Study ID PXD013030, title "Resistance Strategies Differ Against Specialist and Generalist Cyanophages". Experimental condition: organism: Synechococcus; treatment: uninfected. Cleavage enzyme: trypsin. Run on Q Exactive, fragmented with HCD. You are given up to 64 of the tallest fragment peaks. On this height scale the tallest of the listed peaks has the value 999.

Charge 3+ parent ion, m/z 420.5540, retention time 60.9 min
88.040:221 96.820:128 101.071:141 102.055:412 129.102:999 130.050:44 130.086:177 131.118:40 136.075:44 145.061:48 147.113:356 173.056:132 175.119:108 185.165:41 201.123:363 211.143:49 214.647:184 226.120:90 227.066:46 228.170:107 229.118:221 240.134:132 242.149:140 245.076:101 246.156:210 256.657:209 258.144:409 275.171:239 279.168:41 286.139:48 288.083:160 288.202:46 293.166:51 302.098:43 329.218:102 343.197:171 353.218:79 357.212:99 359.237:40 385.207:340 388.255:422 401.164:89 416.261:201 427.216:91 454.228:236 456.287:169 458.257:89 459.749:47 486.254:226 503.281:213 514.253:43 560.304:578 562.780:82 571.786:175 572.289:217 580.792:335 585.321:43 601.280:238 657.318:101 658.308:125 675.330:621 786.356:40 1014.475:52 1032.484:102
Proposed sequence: VKDLEDGDLQK
Reliability: 99%
Modifications: none; Monoisotopic mass: 1258.6405 Da; Bonds covered: 9 of 10; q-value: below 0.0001; Observed mass: 1258.640 Da
Fragment annotation: 129.102: y1-H2O | 675.330: y6 | 560.304: y5 | 388.255: y3 | 102.055: E immonium | 258.144: y2-NH3 | 201.123: int DL-CO | 147.113: y1 | 580.792: y10++ | 275.171: y2 | 486.254: y4-NH3 | 229.118: int DL | 88.040: D immonium | 572.289: y10-H2O++ iso1 | 503.281: y4 | 130.086: y1-NH3 | 571.786: y10-H2O++ | 343.197: b3 | 288.083: int DGD | 101.071: Q immonium | 242.149: int LQ | 173.056: int DG | 658.308: y6-NH3 | 228.170: b2 | 1032.484: y9 | 245.076: int ED | 657.318: y6-H2O | 357.212: int KDL | 401.164: int DGDL | 1014.475: y9-H2O | 293.166: b5++ | 211.143: b2-NH3 | 286.139: int GDL | 145.061: int DG-CO | 227.066: int ED-H2O | 585.321: b5 | 302.098: int EDG | 786.356: y7-H2O